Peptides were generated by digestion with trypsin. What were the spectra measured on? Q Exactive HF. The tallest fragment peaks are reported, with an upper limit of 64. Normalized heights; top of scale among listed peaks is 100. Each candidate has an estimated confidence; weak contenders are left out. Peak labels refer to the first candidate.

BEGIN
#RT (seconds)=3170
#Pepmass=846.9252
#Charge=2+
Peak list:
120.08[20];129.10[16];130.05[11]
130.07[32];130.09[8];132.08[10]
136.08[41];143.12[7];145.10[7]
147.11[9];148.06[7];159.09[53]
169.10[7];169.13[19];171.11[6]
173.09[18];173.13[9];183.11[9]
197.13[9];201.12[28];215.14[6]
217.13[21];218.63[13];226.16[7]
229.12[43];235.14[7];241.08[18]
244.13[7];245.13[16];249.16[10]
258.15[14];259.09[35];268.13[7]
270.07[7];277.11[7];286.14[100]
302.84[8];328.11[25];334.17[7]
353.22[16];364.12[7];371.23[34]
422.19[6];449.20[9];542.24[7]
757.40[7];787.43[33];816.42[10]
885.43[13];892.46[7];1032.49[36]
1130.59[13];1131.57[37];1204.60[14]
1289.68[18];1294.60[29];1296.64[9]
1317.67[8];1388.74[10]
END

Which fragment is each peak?
y1-H2O at 130.05; immonium Y at 136.08; int. GL-CO at 143.12; y1 at 148.06; int. GL at 171.11; a2 at 201.12; b2 at 229.12; a3 at 258.15; y2-H2O at 259.09; b3-H2O at 268.13; y2 at 277.11; b3 at 286.14; int. GLY at 334.17; int. DGLY at 449.20; y7 at 816.42; y9 at 1032.49; y10 at 1131.57; b11 at 1204.60; a12 at 1289.68; y11 at 1294.60; b12 at 1317.67

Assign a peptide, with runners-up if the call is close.
LDGLYVSERGNIVEE
ID confidence: firm

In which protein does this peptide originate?
Glutaredoxin (ABL_04082, A0A100IHH4, Aspergillus niger), residues 403 to 417 (not unique: other genes encoding it, 8).

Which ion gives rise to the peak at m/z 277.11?
You are looking at y2 at m/z 277.11, which corresponds to the last 2 residues (EE), charge 1+.

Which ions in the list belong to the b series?
b2, b3, b11 and b12.

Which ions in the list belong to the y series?
y1, y2, y7, y9, y10 and y11.